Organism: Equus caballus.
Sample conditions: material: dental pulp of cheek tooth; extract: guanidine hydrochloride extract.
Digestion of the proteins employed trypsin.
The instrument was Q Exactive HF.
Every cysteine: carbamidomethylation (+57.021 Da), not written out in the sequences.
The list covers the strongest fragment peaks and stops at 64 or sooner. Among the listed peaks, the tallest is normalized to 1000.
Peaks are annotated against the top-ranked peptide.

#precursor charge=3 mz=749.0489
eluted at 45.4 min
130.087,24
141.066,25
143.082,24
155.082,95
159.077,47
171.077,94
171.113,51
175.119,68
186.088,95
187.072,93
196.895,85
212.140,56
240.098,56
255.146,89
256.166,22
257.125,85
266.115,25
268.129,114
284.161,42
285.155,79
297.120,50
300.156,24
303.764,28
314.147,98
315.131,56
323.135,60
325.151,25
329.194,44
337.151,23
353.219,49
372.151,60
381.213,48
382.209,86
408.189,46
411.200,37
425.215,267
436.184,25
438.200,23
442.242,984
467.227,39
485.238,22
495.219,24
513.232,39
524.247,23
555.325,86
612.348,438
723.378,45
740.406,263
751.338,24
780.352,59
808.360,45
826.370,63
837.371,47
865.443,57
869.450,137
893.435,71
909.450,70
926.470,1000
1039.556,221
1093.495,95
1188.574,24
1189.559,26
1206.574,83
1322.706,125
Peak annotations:
926.470	y9
442.242	y4
612.348	y6
425.215	y4-NH3
740.406	y7
1039.556	y10
869.450	y8
1322.706	y13
268.129	internal-GPP[Oxidation]
314.147	b4
155.082	internal-GP
1093.495	b13
186.088	internal-QG
171.077	internal-P[Oxidation]G
187.072	internal-GE
255.146	y2-NH3
555.325	y5
257.125	b3
1206.574	b14
909.450	y9-NH3
175.119	y1
826.370	b10
372.151	internal-GEQG
315.131	internal-GEQ
240.098	b3-NH3
171.113	internal-GL
297.120	b4-NH3
381.213	internal-PP[Oxidation]GL
159.077	internal-TG
723.378	y7-NH3
808.360	b10-H2O
329.194	y3
284.161	internal-P[Oxidation]GL
513.232	internal-PP[Oxidation]GSTG
411.200	b5
1189.559	b14-NH3
141.066	internal-TG-H2O
325.151	internal-GPP[Oxidation]G
1188.574	b14-H2O
143.082	internal-P[Oxidation]G-CO
751.338	b9-H2O
300.156	internal-IGE
524.247	b6
Rank 1: GAQGPP[Oxidation]GSTGPP[Oxidation]GLIGEQGIP[Oxidation]GPR (0.70)
Measured neutral mass: 2244.125 Da